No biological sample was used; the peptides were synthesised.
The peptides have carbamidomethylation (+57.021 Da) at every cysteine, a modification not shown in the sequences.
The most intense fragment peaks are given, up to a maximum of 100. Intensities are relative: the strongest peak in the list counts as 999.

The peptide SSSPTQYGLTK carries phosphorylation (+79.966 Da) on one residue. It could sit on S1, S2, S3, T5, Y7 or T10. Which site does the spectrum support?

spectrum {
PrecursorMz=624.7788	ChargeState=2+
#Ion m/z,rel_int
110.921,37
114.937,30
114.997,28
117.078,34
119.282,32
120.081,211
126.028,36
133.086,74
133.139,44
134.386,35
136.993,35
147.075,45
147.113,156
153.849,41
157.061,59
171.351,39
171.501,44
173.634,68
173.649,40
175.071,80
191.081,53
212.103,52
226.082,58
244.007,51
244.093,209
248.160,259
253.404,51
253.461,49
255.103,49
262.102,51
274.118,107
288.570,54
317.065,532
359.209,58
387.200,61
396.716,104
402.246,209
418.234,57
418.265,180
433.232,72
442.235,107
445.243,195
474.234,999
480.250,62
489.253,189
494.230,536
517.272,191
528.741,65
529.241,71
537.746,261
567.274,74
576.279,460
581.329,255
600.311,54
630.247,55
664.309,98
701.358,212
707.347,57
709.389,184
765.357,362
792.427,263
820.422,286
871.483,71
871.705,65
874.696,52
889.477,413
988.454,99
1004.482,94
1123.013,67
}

T5 bears the modification, and the peptide is SSSPT(+79.97)QYGLTK. T5, not S3, is consistent with b3 at 262.102 and y8++ at 494.230. It is T5, and not Y7, that fits y5 at 581.329 and y6 at 709.389. The assignment to T5 agrees with b2 at 175.071, y8++ at 494.230 and y9++ at 537.746, while the assignment to S2 does not.

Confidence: high
Labelled peaks: 494.230 y8++; 889.477 y8-H3PO4; 792.427 y7-H3PO4; 537.746 y9++; 248.160 y2; 581.329 y5; 244.093 b3-H2O; 445.243 y8-H3PO4++; 709.389 y6; 418.265 y4; 147.113 y1; 396.716 y7-H3PO4++; 175.071 b2; 529.241 y9-H2O++ isotope; 528.741 y9-H2O++; 157.061 b2-H2O; 262.102 b3; 147.075 a2